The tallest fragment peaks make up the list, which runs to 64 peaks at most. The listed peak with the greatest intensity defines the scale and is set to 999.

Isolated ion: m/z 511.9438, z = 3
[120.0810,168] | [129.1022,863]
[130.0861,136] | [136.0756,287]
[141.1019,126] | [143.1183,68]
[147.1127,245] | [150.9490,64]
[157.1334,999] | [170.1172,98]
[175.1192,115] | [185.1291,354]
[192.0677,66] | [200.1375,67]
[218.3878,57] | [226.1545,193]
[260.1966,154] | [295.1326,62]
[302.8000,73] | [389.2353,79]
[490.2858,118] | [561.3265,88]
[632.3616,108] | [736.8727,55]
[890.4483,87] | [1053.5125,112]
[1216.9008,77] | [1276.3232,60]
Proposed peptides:
* ALAPKYEEAATELK (confidence 99%)
Mods: none
Molecular formula: C69H112N16O23
Calculated mass: 1532.8086 Da
Mass error: +0.6 ppm
Explained intensity: 77%
Cleavages seen: 9 of 13
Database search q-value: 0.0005
Neutral mass: 1532.810 Da
Ions assigned:
a2	157.13
y1-H2O	129.10
b2	185.13
Y immonium	136.08
y1	147.11
int PK	226.15
y2	260.20
y1-NH3	130.09
y4	490.29
y9	1053.51
y6	632.36
y5	561.33
y8	890.45
y3	389.24

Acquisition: Recorded for this sample: material: conidial surface peptides (trypsin shaving); medium: potato dextrose agar. Digested with trypsin. MS used: Q Exactive HF.